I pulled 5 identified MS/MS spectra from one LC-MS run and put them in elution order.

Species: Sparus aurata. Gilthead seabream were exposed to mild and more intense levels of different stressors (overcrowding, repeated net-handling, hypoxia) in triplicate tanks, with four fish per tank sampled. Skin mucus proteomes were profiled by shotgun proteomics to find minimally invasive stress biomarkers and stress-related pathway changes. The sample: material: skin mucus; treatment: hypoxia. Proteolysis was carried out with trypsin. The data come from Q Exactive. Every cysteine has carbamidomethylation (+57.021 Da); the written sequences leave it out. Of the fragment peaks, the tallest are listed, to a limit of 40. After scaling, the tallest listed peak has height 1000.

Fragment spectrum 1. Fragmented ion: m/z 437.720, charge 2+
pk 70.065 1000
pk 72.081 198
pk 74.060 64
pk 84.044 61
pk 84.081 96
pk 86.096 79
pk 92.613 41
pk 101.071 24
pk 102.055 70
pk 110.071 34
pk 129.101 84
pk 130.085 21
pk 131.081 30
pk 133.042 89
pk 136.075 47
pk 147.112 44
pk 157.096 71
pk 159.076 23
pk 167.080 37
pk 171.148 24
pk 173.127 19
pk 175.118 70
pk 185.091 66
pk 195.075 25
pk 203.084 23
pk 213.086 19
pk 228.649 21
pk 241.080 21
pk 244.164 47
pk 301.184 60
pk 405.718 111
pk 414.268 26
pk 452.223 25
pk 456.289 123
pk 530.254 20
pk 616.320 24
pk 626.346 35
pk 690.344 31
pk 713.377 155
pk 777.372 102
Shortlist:
1) PSEM[+15.9949]LGPK (confident)
Chemical formula: C37H63N9O13S | Explained intensity: 69% | Bonds covered: 6 of 7
Assignments:
pk 70.065 1000 (imm. P)
pk 72.081 198 (none)
pk 74.060 64 (none)
pk 84.044 61 (imm. E-H2O)
pk 84.081 96 (imm. K-NH3)
pk 86.096 79 (imm. L/I)
pk 92.613 41 (none)
pk 101.071 24 (none)
pk 102.055 70 (imm. E)
pk 110.071 34 (none)
pk 129.101 84 (y1-H2O)
pk 130.085 21 (y1-NH3)
pk 131.081 30 (none)
pk 133.042 89 (none)
pk 136.075 47 (none)
pk 147.112 44 (y1)
pk 157.096 71 (a2)
pk 159.076 23 (none)
pk 167.080 37 (b2-H2O)
pk 171.148 24 (none)
pk 173.127 19 (none)
pk 175.118 70 (none)
pk 185.091 66 (b2)
pk 195.075 25 (none)
pk 203.084 23 (none)
pk 213.086 19 (none)
pk 228.649 21 (none)
pk 241.080 21 (none)
pk 244.164 47 (y2)
pk 301.184 60 (y3)
pk 405.718 111 (prec-CH4SO(2+))
pk 414.268 26 (y4)
pk 452.223 25 (none)
pk 456.289 123 (none)
pk 530.254 20 (none)
pk 616.320 24 (none)
pk 626.346 35 (y6-CH4SO)
pk 690.344 31 (y6)
pk 713.377 155 (y7-CH4SO)
pk 777.372 102 (y7)

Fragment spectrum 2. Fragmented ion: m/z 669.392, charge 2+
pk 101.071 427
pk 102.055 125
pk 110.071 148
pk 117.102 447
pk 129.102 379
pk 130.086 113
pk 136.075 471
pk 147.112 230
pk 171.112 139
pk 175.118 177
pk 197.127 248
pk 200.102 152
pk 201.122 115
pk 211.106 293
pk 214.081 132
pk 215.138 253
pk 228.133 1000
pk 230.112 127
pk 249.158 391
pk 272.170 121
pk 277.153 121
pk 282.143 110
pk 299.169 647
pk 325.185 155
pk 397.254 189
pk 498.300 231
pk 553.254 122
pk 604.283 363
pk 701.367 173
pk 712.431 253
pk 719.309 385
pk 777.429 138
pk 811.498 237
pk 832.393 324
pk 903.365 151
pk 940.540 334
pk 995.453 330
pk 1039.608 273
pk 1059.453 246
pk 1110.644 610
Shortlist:
1) VQAVEVTITHLK (confident)
Chemical formula: C60H104N16O18 | Explained intensity: 60% | Bonds covered: 8 of 11
Assignments:
pk 101.071 427 (imm. Q)
pk 102.055 125 (imm. E)
pk 110.071 148 (imm. H)
pk 117.102 447 (none)
pk 129.102 379 (y1-H2O)
pk 130.086 113 (y1-NH3)
pk 136.075 471 (none)
pk 147.112 230 (y1)
pk 171.112 139 (int(AV))
pk 175.118 177 (none)
pk 197.127 248 (int(TI-H2O))
pk 200.102 152 (int(QA))
pk 201.122 115 (int(VT))
pk 211.106 293 (b2-NH3)
pk 214.081 132 (none)
pk 215.138 253 (int(TI))
pk 228.133 1000 (b2)
pk 230.112 127 (none)
pk 249.158 391 (none)
pk 272.170 121 (none)
pk 277.153 121 (none)
pk 282.143 110 (b3-NH3)
pk 299.169 647 (b3)
pk 325.185 155 (none)
pk 397.254 189 (y3)
pk 498.300 231 (y4)
pk 553.254 122 (none)
pk 604.283 363 (none)
pk 701.367 173 (none)
pk 712.431 253 (y6)
pk 719.309 385 (none)
pk 777.429 138 (none)
pk 811.498 237 (y7)
pk 832.393 324 (none)
pk 903.365 151 (none)
pk 940.540 334 (y8)
pk 995.453 330 (none)
pk 1039.608 273 (y9)
pk 1059.453 246 (none)
pk 1110.644 610 (y10)

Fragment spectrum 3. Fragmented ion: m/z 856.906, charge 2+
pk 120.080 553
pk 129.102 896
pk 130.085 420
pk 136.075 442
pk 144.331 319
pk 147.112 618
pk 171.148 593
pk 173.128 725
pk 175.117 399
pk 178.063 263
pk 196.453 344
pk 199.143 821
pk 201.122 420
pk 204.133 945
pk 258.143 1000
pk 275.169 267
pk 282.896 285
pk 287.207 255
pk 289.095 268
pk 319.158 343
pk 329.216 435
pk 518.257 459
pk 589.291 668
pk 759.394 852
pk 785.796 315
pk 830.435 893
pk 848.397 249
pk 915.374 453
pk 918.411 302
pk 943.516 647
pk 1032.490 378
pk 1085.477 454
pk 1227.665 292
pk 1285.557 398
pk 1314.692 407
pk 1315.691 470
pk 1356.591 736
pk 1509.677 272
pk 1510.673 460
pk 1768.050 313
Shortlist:
1) SLGVAAEGLPDQYADGK and a sodium ion in place of a proton (+21.982 Da), position not fixed by the fragments (fairly confident)
Assignments:
pk 120.080 553 (none)
pk 129.102 896 (y1-H2O)
pk 130.085 420 (y1-NH3)
pk 136.075 442 (imm. Y)
pk 144.331 319 (none)
pk 147.112 618 (y1)
pk 171.148 593 (none)
pk 173.128 725 (a2)
pk 175.117 399 (none)
pk 178.063 263 (none)
pk 196.453 344 (none)
pk 199.143 821 (none)
pk 201.122 420 (b2)
pk 204.133 945 (y2)
pk 258.143 1000 (b3)
pk 275.169 267 (none)
pk 282.896 285 (none)
pk 287.207 255 (none)
pk 289.095 268 (none)
pk 319.158 343 (y3)
pk 329.216 435 (none)
pk 518.257 459 (none)
pk 589.291 668 (none)
pk 759.394 852 (none)
pk 785.796 315 (none)
pk 830.435 893 (none)
pk 848.397 249 (prec-NH3(2+))
pk 915.374 453 (y8)
pk 918.411 302 (none)
pk 943.516 647 (none)
pk 1032.490 378 (b11)
pk 1085.477 454 (y10)
pk 1227.665 292 (none)
pk 1285.557 398 (y12)
pk 1314.692 407 (none)
pk 1315.691 470 (none)
pk 1356.591 736 (y13)
pk 1509.677 272 (b15)
pk 1510.673 460 (b15 iso1)
pk 1768.050 313 (none)

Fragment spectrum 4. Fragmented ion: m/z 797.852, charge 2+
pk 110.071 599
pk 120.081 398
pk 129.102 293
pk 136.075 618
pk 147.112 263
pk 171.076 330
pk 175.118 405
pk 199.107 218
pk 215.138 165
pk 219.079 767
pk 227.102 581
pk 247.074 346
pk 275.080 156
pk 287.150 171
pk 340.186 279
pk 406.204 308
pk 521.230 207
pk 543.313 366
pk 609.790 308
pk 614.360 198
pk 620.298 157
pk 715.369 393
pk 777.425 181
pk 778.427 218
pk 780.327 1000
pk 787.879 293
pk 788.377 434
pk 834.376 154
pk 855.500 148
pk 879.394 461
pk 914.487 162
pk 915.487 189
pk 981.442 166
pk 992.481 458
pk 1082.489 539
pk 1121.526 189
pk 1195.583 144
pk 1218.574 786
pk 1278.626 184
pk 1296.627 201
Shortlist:
1) DMEPELVCVDSSGR isolated at M+1 (confident)
Chemical formula: C63H104N18O26S2 | Explained intensity: 48% | Bonds covered: 10 of 13
Assignments:
pk 110.071 599 (none)
pk 120.081 398 (none)
pk 129.102 293 (none)
pk 136.075 618 (none)
pk 147.112 263 (none)
pk 171.076 330 (none)
pk 175.118 405 (y1)
pk 199.107 218 (int(EP-CO))
pk 215.138 165 (none)
pk 219.079 767 (a2)
pk 227.102 581 (int(EP))
pk 247.074 346 (b2)
pk 275.080 156 (none)
pk 287.150 171 (none)
pk 340.186 279 (int(PEL))
pk 406.204 308 (y4)
pk 521.230 207 (y5)
pk 543.313 366 (none)
pk 609.790 308 (y11(2+))
pk 614.360 198 (none)
pk 620.298 157 (y6)
pk 715.369 393 (none)
pk 777.425 181 (none)
pk 778.427 218 (none)
pk 780.327 1000 (y7)
pk 787.879 293 (none)
pk 788.377 434 (none)
pk 834.376 154 (none)
pk 855.500 148 (none)
pk 879.394 461 (y8)
pk 914.487 162 (none)
pk 915.487 189 (none)
pk 981.442 166 (none)
pk 992.481 458 (y9)
pk 1082.489 539 (none)
pk 1121.526 189 (y10)
pk 1195.583 144 (none)
pk 1218.574 786 (y11)
pk 1278.626 184 (none)
pk 1296.627 201 (none)

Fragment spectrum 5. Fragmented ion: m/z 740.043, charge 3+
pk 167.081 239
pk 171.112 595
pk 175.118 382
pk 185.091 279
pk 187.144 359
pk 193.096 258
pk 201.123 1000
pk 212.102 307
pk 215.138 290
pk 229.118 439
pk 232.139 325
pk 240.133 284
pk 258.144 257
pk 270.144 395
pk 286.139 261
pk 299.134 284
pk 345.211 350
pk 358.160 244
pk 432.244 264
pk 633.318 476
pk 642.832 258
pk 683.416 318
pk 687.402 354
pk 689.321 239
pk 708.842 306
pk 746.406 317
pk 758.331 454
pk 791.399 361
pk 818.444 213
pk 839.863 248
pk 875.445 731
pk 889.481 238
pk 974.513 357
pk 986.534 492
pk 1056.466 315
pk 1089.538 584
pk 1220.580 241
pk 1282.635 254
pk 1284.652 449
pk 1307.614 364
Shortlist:
1) SSLSSPSVSTPNSPAMALASPTK isolated at M+1 (fairly confident)
Chemical formula: C93H157N25O35S | Explained intensity: 25% | Bonds covered: 7 of 22
Assignments:
pk 167.081 239 (none)
pk 171.112 595 (none)
pk 175.118 382 (none)
pk 185.091 279 (none)
pk 187.144 359 (none)
pk 193.096 258 (none)
pk 201.123 1000 (none)
pk 212.102 307 (none)
pk 215.138 290 (none)
pk 229.118 439 (none)
pk 232.139 325 (none)
pk 240.133 284 (none)
pk 258.144 257 (none)
pk 270.144 395 (b3-H2O)
pk 286.139 261 (int(STP))
pk 299.134 284 (int(PNS))
pk 345.211 350 (y3)
pk 358.160 244 (none)
pk 432.244 264 (y4)
pk 633.318 476 (none)
pk 642.832 258 (y13(2+))
pk 683.416 318 (none)
pk 687.402 354 (y7)
pk 689.321 239 (none)
pk 708.842 306 (none)
pk 746.406 317 (none)
pk 758.331 454 (none)
pk 791.399 361 (none)
pk 818.444 213 (y8)
pk 839.863 248 (none)
pk 875.445 731 (none)
pk 889.481 238 (y9)
pk 974.513 357 (none)
pk 986.534 492 (y10)
pk 1056.466 315 (none)
pk 1089.538 584 (none)
pk 1220.580 241 (none)
pk 1282.635 254 (none)
pk 1284.652 449 (y13)
pk 1307.614 364 (none)